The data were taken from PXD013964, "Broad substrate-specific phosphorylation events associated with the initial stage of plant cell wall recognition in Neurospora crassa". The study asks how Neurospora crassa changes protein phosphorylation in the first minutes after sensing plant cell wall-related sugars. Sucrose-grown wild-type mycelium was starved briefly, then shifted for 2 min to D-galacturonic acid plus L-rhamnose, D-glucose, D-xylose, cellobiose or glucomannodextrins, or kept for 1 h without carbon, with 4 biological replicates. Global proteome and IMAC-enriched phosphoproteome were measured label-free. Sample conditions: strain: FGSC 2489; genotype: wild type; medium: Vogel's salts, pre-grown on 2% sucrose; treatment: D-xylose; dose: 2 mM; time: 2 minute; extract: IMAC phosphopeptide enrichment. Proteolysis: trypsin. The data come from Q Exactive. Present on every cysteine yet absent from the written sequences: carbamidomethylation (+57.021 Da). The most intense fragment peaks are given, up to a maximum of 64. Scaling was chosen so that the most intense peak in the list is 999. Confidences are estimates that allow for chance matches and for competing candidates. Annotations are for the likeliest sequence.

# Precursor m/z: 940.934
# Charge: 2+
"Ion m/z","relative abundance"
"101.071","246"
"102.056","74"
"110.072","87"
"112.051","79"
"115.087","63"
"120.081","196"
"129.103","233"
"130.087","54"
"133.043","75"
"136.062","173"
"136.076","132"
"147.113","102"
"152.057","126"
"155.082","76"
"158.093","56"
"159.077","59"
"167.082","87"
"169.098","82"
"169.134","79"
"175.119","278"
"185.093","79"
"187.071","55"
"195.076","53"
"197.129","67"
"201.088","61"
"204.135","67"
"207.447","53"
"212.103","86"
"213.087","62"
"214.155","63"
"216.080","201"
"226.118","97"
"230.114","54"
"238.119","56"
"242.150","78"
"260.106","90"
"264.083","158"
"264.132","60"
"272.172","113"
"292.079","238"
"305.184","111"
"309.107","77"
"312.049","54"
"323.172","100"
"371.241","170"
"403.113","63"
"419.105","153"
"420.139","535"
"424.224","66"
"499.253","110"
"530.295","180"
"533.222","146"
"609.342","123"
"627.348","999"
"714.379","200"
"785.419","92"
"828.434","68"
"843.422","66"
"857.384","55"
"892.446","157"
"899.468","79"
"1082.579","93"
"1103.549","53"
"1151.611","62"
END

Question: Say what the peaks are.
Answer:
y1 147.113
y2 204.135
y3 305.184
y5 530.295
y6 627.348
y7 714.379
y8 785.419
y11 1082.579
b2 292.079
b3 420.139
b4 533.222
y1-H2O 129.103
y1-NH3 130.087
y6-H2O 609.342
y12-H3PO4 1151.611
b3-NH3 403.113
a1 133.043
a2 264.083
int(AS) 159.077
int(PS-H2O) 167.082
int(PS) 185.093
int(QT-H2O) 212.103
int(QL-CO) 214.155
int(PQ) 226.118
int(QT) 230.114
int(QL) 242.150
int(MQ) 260.106
int(PPQ) 323.172
immonium Q 101.071

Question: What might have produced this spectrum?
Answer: CMQLVS(+79.97)PSLASPPQTGK, very strong

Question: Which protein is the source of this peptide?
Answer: Uncharacterized protein (NCU03035, Q7SDH3), residues 97 to 113.

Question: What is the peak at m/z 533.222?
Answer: Ion b4 is the peak at m/z 533.222: the first 4 residues (CMQL), charge 1+.

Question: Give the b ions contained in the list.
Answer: b2, b3 and b4.